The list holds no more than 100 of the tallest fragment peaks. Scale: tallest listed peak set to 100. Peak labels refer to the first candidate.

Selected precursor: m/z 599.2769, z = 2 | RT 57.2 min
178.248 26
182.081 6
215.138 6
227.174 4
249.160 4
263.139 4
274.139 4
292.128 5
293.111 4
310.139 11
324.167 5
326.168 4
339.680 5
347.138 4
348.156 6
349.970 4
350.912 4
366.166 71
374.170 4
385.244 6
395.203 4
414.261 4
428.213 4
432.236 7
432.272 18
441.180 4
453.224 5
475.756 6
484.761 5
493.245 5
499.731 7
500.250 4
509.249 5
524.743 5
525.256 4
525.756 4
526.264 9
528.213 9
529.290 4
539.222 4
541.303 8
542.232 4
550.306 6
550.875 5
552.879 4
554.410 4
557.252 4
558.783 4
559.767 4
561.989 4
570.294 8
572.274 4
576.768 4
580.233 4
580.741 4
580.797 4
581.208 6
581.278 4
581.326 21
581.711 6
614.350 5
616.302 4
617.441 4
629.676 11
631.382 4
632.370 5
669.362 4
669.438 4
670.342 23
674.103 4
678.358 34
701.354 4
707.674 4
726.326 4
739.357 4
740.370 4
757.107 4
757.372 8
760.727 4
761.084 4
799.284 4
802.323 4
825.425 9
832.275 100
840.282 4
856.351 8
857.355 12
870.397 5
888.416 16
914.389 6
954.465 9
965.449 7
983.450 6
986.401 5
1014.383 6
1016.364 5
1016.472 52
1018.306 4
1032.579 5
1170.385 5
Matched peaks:
y1	182.081
y2	310.139
y3	441.180
y4	528.213
y8	914.389
b5	428.213
b6	557.252
b7	670.342
b8	757.372
b9	888.416
b10	1016.472
y2-H2O	292.128
y2-NH3	293.111
b8-H2O	739.357
b9-H2O	870.397
int(SMQ)	347.138
Peptide: SPVGSEISMQY
Match confidence: 99%
Competing matches: none in contention
Mods: none | Source protein: Protein AF-10 (MLLT10, P55197) | Species: Homo sapiens | Neutral mass: 1196.539 Da | Residues whose order the peaks leave open: S1-V3, G4-S5

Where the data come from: The biological material was derived from Homo sapiens. Digestion: none; peptides measured without protease treatment. For these spectra the fragmentation method was CID.